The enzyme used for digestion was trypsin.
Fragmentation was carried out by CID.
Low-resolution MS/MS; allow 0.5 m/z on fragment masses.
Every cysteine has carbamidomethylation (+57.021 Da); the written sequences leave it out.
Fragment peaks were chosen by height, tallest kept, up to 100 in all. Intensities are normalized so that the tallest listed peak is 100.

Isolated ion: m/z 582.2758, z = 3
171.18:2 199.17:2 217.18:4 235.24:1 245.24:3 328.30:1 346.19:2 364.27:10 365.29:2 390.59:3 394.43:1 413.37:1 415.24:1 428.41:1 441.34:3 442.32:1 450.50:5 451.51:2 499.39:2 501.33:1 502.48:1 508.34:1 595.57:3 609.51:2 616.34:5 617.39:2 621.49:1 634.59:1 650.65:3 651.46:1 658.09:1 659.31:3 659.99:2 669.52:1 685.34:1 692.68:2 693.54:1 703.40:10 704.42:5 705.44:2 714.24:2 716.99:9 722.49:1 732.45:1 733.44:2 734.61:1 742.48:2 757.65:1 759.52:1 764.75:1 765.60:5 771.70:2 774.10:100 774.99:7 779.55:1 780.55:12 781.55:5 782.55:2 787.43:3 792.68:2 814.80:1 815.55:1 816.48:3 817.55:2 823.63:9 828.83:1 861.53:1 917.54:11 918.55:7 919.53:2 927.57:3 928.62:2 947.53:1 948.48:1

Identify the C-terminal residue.
Residue: lysine (K).

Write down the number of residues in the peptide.
14 residues long.

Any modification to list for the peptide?
No, none.

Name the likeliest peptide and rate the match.
VVNDQIECPYHGWK
How sure: 99%

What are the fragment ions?
m/z 595.57: y9++
m/z 659.31: y10++
m/z 716.99: y11++
m/z 774.10: y12++
m/z 780.55: b7-H2O
m/z 781.55: b7-H2O isotope
m/z 787.43: y6
m/z 823.63: y13++

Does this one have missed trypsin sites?
No missed cleavages.

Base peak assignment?
The signal at m/z 774.10 is annotated y12++: the last 12 residues (NDQIECPYHGWK), charge 2+.

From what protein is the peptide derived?
2Fe-2S ferredoxin (B9G79_02955, A0A1Z3N554, Bdellovibrio bacteriovorus), residues 63 to 76.